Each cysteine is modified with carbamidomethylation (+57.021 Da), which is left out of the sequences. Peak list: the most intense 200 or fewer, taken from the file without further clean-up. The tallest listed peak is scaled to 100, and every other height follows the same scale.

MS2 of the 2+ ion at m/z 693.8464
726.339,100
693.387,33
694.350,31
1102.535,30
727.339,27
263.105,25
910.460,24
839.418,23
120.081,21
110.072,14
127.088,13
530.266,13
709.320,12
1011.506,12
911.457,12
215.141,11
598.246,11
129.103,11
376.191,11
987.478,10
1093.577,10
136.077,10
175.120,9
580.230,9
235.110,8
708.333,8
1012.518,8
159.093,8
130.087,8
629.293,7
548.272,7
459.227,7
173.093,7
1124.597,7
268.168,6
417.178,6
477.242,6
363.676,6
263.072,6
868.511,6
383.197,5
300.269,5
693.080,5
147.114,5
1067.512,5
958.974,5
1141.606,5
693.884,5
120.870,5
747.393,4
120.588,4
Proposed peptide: FDLTAIPCANHK
Estimated confidence: 99%
Close rivals: none
Modifications: only the fixed ones | Calculated monoisotopic mass: 1385.6762 Da | Intensity explained: 62% | Cleavages seen: 7 of 11 | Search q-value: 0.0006 | Source protein: Acetyl-CoA carboxylase 1 (ACACA, Q13085) | Residues: 1389-1400 | Species: Homo sapiens
Identified fragments: 726.34 y6 | 727.34 y6 isotope | 263.11 b2 | 910.46 y8 | 839.42 y7 | 120.08 imm. F | 110.07 imm. H | 530.27 b5-H2O | 709.32 y6-NH3 | 1011.51 y9 | 911.46 y8 isotope | 215.14 int(LT) | 129.10 y1-H2O | 376.19 b3 | 580.23 int(PCANH) | 235.11 a2 | 1012.52 y9 isotope | 130.09 y1-NH3 | 629.29 y5 | 548.27 b5 | 459.23 b4-H2O | 173.09 int(TA) | 1124.60 y10 | 477.24 b4 | 363.68 y6++ | 147.11 y1

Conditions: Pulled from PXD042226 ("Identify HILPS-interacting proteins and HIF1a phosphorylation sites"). The origin of the sample is Homo sapiens. Conditions of this sample: material: RNA pull-down eluate; treatment: bait: biotinylated antisense HILPS RNA (control). Proteins were proteolysed with trypsin. Instrument and fragmentation method: Q Exactive, HCD.